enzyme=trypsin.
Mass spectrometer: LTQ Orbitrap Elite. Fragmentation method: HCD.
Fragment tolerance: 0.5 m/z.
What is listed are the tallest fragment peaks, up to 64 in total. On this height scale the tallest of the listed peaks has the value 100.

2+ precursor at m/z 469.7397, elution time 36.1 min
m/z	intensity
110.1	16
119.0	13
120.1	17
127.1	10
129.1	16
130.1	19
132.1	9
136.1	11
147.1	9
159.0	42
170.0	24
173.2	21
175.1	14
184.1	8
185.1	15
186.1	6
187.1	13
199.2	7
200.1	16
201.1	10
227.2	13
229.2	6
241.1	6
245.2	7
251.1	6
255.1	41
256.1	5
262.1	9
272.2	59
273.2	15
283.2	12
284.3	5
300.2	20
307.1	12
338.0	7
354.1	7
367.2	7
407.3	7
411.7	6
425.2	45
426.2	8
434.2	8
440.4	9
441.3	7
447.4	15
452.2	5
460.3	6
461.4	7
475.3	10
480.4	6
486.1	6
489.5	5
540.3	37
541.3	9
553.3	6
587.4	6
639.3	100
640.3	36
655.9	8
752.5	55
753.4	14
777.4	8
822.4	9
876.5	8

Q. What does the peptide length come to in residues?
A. 7 residues.

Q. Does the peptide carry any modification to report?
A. No, none to report.

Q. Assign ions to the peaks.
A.
- 175.1: y1
- 262.1: y2
- 425.2: y3
- 540.3: y4
- 639.3: y5
- 752.5: y6
- 300.2: b2
- 245.2: y2-NH3
- 407.3: y3-H2O
- 272.2: a2
- 136.1: immonium Y
- 426.2: y3 iso1
- 541.3: y4 iso1
- 640.3: y5 iso1
- 753.4: y6 iso1

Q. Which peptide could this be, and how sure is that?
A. WLVDYSR (0.99)

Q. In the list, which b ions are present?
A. b2.

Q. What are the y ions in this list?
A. y1, y2, y3, y4, y5 and y6.

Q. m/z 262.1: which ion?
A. For m/z 262.1, the assignment is y2: the last 2 residues (SR), charge 1+.

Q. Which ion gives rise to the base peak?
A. The signal at m/z 639.3 corresponds to y5, namely the last 5 residues (VDYSR), charge 1+.